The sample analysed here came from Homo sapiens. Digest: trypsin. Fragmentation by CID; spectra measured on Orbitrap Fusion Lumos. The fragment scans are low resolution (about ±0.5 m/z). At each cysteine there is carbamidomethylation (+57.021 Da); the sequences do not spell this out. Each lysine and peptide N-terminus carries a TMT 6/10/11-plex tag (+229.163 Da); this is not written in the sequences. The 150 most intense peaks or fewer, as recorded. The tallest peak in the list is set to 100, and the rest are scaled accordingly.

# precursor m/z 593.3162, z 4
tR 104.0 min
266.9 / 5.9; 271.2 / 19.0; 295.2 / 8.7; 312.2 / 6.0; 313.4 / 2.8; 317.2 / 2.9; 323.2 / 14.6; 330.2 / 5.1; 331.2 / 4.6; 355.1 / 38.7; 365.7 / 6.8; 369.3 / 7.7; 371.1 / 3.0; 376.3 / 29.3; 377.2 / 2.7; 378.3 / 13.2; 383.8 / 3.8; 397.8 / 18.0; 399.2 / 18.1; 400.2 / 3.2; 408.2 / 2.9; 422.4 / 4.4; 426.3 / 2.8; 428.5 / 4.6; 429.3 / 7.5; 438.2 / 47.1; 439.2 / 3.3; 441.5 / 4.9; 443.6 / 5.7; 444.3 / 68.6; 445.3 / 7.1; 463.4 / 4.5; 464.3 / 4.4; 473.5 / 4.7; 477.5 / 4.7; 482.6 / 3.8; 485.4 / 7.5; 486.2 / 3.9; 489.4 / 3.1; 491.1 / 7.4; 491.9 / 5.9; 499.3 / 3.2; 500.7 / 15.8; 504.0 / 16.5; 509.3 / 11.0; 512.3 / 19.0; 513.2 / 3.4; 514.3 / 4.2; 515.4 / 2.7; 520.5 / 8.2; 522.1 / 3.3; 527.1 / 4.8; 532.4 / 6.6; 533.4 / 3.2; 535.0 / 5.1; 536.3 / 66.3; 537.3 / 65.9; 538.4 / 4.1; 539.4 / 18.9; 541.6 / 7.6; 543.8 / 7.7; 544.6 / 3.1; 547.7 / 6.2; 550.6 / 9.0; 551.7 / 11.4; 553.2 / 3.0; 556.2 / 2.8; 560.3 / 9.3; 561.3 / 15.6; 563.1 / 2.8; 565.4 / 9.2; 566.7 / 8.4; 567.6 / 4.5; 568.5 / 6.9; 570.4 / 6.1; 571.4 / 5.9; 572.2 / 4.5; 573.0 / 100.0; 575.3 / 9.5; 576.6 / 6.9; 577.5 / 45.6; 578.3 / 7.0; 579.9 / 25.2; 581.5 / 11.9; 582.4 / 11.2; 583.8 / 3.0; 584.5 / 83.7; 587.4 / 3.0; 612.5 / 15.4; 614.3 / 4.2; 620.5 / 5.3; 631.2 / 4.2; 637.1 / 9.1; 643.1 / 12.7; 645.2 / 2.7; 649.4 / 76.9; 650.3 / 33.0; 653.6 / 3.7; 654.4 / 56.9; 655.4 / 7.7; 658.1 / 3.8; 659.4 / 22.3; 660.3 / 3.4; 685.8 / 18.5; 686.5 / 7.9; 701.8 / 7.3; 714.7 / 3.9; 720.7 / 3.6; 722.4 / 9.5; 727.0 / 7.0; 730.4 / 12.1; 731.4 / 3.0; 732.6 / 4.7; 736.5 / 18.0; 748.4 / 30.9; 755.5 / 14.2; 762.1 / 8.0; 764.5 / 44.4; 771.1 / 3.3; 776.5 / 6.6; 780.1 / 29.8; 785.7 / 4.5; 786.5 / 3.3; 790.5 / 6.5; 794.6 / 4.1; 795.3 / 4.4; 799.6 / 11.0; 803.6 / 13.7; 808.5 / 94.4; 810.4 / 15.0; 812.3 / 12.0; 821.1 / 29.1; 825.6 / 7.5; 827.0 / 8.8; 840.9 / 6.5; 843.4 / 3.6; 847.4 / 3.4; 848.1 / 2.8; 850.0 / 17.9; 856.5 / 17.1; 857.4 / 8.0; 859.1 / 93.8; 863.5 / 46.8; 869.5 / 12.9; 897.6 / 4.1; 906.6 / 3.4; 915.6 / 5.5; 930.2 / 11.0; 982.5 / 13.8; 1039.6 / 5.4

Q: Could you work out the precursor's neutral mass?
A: From (m/z − 1.00728) × 4 we get 2369.236 Da.

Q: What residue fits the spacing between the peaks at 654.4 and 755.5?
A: Delta = 101.1; match: threonine (T) (residue mass 101.0).

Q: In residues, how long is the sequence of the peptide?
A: Residues: 19.

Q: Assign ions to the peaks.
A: 312.2 [y2], 399.2 [y3], 512.3 [y4], 659.4 [y5], 730.4 [y6], 843.4 [y7], 612.5 [y10++], 685.8 [y11++], 736.5 [y12++], 780.1 [y13++], 520.5 [y13+++], 808.5 [y14++], 859.1 [y15++], 573.0 [y15+++], 444.3 [b2], 654.4 [b4], 755.5 [b5], 764.5 [b12++], 821.1 [b13++], 856.5 [b14++], 930.2 [b15++], 295.2 [y2-NH3], 982.5 [b8-H2O], 643.1 [b10++ or y17+++], 400.2 [y3 M+1], 445.3 [b2 M+1], 513.2 [y4 M+1], 655.4 [b4 M+1], 660.3 [y5 M+1], 731.4 [y6 M+1]

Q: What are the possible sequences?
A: TLPLTGSTFHDQIAM(ox)LSHR [99%]

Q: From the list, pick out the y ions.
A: y2, y3, y4, y5, y6, y7, y10, y11, y12, y13, y14 and y15.

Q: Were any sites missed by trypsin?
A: Zero.

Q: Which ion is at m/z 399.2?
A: The ion y3 gives the peak at m/z 399.2; it corresponds to the last 3 residues (SHR), charge 1+.

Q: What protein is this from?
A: Double-stranded RNA-specific adenosine deaminase (ADAR, P55265), residues 832 to 850.